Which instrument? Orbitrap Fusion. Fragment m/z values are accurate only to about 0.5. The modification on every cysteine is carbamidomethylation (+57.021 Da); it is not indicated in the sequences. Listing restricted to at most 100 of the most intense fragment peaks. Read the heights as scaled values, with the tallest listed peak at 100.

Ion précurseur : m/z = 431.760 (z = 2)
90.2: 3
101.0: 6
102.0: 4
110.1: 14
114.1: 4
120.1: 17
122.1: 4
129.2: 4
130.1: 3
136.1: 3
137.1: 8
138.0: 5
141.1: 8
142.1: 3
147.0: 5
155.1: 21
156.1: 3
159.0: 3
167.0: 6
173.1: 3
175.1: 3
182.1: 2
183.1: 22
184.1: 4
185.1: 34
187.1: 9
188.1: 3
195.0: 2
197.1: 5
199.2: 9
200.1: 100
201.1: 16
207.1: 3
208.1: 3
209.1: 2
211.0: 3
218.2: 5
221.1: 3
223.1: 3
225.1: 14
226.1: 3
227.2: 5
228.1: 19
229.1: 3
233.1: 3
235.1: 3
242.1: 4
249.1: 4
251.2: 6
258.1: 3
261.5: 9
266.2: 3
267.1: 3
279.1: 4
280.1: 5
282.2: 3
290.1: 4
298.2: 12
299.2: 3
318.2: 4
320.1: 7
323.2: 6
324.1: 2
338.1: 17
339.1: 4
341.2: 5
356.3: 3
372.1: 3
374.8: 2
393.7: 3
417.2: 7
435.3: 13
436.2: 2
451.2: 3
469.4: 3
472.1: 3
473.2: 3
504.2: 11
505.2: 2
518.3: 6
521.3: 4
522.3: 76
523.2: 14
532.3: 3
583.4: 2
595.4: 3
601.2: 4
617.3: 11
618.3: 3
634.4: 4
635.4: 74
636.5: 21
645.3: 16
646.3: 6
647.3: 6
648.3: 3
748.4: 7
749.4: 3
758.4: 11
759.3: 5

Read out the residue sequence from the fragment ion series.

The 2+ precursor ion, m/z 431.760, has neutral mass 861.505 Da.

Series: y; read from: C-terminus; start: water plus a proton (19.018):
y? 185.1: +166.1 = a gap, left open
y? 298.2: +113.1 = L/I
y? 435.3: +137.1 = H
y? 522.3: +87.0 = S
y? 635.4: +113.1 = L/I
Remainder from the last y ion to MH+: 227.1 = a mass that would fit A + R, or K/Q + V, or L/I + N

Take a proton (1.007) as the start and read the b series from the N-terminus:
b2 228.1: +227.1 = a mass that would fit A + R, or K/Q + V, or L/I + N
b3 341.2: +113.1 = L/I

Result: [gap 227.1]LSHL[gap 166.1], incomplete where a mass is shown. Each L may be isoleucine.

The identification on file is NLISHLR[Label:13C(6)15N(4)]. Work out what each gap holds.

NL accounts for the 227.1 gap (calc. 227.127).
R[Label:13C(6)15N(4)] accounts for the 166.1 gap (calc. 166.109).
Its calculated mass is 861.506 Da, and the precursor gives 861.505.

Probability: 0.99
Peak identities:
200.1	a2
522.3	y4
635.4	y5
185.1	y1
636.5	y5 13C
228.1	b2
523.2	y4 13C
110.1	imm H
435.3	y3
298.2	y2
617.3	y5-H2O
504.2	y4-H2O
417.2	y3-H2O
323.2	b3-H2O
341.2	b3
211.0	b2-NH3
436.2	y3 13C